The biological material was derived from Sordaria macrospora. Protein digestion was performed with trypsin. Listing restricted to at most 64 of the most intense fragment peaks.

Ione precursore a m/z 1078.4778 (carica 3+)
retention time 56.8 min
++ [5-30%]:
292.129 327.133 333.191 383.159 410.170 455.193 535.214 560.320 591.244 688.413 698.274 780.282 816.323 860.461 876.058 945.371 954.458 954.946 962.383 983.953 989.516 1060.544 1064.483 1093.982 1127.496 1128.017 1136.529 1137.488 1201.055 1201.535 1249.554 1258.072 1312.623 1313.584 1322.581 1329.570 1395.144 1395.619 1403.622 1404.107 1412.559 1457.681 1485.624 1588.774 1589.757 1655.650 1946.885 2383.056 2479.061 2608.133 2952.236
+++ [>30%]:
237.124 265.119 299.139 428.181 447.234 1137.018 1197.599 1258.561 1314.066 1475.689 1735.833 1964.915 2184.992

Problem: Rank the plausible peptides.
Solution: TYYYQNESGYGGDFIYDHAEGDKINWK 99%

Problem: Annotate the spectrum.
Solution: 333.191 y2 | 447.234 y3 | 560.320 y4 | 688.413 y5 | 860.461 y7 | 989.516 y8 | 1060.544 y9 | 1197.599 y10 | 1312.623 y11 | 1475.689 y12 | 1588.774 y13 | 1735.833 y14 | 954.458 y16 2+ | 1964.915 y17 | 1064.483 y18 2+ | 2184.992 y19 | 1136.529 y20 2+ | 1201.055 y21 2+ | 1258.072 y22 2+ | 1403.622 y24 2+ | 265.119 b2 | 428.181 b3 | 591.244 b4 | 962.383 b7 | 1457.681 y12-H2O | 1946.885 y17-H2O | 1128.017 y20-NH3 2+ | 2383.056 y21-H2O | 1249.554 y22-NH3 2+ | 1313.584 y23-NH3 2+ | 2952.236 y25-NH3 | 410.170 b3-H2O | 816.323 b6-NH3 | 945.371 b7-NH3 | 237.124 a2 | 292.129 internal YQ | 299.139 internal YY-CO | 327.133 internal YY | 455.193 internal YYQ | 535.214 internal YQNE

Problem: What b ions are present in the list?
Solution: b2, b3, b4 and b7.

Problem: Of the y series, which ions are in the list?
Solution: y2, y3, y4, y5, y7, y8, y9, y10, y11, y12, y13, y14, y16, y17, y18, y19, y20, y21, y22 and y24.